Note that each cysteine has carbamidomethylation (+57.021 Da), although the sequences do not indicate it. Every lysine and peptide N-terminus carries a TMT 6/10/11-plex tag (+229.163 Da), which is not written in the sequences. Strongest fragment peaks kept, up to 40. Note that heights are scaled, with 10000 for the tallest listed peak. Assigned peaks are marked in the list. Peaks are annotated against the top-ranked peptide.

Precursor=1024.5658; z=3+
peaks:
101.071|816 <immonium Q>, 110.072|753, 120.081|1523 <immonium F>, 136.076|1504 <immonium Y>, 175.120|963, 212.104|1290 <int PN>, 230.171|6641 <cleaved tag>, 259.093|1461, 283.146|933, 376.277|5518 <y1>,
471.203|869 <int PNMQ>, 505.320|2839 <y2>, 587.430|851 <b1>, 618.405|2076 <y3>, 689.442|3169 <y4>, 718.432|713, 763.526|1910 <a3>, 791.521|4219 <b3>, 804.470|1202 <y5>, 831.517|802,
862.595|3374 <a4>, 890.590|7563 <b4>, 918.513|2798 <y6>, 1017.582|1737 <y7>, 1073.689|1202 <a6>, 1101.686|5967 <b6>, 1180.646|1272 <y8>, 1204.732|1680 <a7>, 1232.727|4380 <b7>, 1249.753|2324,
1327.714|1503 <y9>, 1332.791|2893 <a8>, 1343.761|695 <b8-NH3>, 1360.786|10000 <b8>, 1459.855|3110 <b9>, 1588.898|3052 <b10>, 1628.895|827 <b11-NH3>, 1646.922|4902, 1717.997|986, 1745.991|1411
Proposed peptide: KGFVPNMQVEGVFYVNDALEK [0.99]
Mods: only the fixed ones | Theoretical neutral mass: 3070.6770 Da | Mass error: -0.5 ppm | Backbone bonds with an ion: 17 of 20 | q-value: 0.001 | Protein match: RNA-splicing ligase RtcB homolog (RTCB, Q9Y3I0) | Taxon: Homo sapiens | Neutral mass: 3070.676 Da | Order taken from the database: G2-F3, P5-N6, G11-V12

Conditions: Sample source (organism): Homo sapiens. Conditions of this sample: strain: iPSC line with NKX2-1 GFP and SFTPC tdTomato reporters; material: iPSC-derived alveolar epithelial type 2 cells; genotype: doxycycline-inducible KRAS G12D in AAVS1; extract: whole proteome; tmt mix: doxycycline vs vehicle. The enzyme used for digestion was trypsin. Run on Q Exactive HF-X. Peaks come from MaxQuant's processed lists, in which most multiply charged fragments are given as 1+.